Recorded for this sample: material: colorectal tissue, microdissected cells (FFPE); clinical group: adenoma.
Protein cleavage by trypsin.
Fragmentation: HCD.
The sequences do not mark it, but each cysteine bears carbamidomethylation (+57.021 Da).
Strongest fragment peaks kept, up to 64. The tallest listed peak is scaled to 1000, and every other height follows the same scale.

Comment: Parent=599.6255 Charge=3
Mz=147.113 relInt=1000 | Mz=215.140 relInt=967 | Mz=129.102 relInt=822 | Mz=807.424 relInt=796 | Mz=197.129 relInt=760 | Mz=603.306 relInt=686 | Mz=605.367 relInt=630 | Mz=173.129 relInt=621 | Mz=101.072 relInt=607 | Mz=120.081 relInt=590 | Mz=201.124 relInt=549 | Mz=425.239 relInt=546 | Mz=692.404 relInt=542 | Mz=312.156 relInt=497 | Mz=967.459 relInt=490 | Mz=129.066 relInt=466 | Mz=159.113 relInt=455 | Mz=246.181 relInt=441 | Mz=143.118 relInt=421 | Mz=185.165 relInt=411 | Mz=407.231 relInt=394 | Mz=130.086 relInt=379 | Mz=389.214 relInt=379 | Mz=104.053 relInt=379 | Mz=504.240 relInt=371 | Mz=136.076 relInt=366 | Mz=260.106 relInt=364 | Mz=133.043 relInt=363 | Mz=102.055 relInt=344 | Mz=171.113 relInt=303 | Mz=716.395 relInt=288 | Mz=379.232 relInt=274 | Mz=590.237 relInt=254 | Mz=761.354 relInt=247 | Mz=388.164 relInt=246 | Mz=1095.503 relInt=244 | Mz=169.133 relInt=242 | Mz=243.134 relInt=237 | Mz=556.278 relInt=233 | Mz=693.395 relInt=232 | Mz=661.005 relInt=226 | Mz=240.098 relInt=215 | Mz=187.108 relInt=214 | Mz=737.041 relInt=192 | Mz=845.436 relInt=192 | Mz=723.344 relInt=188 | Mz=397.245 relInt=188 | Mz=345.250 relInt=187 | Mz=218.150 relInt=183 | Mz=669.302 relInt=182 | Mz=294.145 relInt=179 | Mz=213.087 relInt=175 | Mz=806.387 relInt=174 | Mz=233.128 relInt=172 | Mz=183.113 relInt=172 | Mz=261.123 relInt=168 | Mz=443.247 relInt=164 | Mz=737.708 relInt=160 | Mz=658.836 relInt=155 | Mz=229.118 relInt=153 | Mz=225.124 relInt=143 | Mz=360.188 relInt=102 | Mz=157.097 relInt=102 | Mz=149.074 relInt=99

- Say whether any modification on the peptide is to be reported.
  None.

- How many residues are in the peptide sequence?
  Residue count: 15.

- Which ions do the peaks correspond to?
  147.11 y1, 246.18 y2, 345.25 y3, 173.13 y3++, 605.37 y5, 692.40 y6, 807.42 y7, 967.46 y8, 243.13 b2, 443.25 b4, 129.10 y1-H2O, 130.09 y1-NH3, 669.30 y11-NH3++, 225.12 b2-H2O, 312.16 b3-H2O, 425.24 b4-H2O, 556.28 b5-H2O, 102.06 a1, 215.14 a2, 183.11 internal-IS-H2O, 201.12 internal-IS, 233.13 internal-PY-CO, 260.11 internal-MQ, 261.12 internal-PY, 388.16 internal-MQQ, 101.07 imm Q, 104.05 imm M, 133.04 imm C(cam), 136.08 imm Y

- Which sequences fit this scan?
  EISIMQQCDSPYVVK
Estimated probability: 0.99

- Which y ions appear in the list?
  y1, y2, y3, y5, y6, y7 and y8.

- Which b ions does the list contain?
  b2 and b4.

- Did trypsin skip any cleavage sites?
  None were missed.

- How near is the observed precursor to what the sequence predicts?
  The calculated m/z comes out at 599.6234, for an error of +3.5 ppm.